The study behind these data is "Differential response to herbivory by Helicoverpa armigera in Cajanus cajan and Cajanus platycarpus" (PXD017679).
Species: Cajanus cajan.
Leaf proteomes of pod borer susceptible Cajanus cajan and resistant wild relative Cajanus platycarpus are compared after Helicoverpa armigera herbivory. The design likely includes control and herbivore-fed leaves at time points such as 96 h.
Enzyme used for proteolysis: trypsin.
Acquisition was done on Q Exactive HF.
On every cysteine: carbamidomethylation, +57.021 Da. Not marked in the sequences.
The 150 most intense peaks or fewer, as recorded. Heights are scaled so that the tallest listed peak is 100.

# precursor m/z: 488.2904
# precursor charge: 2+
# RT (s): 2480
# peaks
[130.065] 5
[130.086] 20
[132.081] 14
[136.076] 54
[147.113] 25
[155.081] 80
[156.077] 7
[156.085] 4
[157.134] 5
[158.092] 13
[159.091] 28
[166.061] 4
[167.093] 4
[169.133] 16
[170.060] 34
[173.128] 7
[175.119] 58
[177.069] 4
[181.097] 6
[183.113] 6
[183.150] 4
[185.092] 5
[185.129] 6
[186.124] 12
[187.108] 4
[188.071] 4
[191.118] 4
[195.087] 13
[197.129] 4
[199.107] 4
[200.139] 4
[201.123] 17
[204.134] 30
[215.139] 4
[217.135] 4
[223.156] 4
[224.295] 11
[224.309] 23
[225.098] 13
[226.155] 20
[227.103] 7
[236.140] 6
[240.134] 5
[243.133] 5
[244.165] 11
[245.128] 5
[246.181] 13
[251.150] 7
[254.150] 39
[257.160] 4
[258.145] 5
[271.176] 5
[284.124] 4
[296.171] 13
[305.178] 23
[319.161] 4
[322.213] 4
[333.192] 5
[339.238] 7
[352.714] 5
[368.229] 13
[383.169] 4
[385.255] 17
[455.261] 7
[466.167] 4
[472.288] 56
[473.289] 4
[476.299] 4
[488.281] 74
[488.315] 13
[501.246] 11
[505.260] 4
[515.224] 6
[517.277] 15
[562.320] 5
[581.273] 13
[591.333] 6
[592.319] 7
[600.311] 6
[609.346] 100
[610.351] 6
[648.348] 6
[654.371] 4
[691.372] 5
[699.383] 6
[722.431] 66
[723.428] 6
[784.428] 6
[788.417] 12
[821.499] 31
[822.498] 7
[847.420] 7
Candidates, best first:
1. GPVIHSPIR [0.99]
Mods: none | Precursor error: +0.1 ppm | Source protein: Uroporphyrinogen decarboxylase (KK1_026788, A0A151S9C0) | Species: Cajanus cajan
Explained peaks:
155.081	b2
156.085	b2 M+1
158.092	y1-NH3
169.133	internal-PV-CO
175.119	y1
185.092	internal-SP
197.129	internal-PV
223.156	internal-IH-CO
225.098	internal-HS
226.155	a3
236.140	b3-H2O
251.150	internal-IH
254.150	b3
271.176	y2-NH3
305.178	y5++
352.714	y6-H2O++
368.229	y3-NH3
385.255	y3
455.261	y4-NH3
472.288	y4
473.289	y4 M+1
592.319	y5-NH3
609.346	y5
610.351	y5 M+1
722.431	y6
723.428	y6 M+1
821.499	y7
822.498	y7 M+1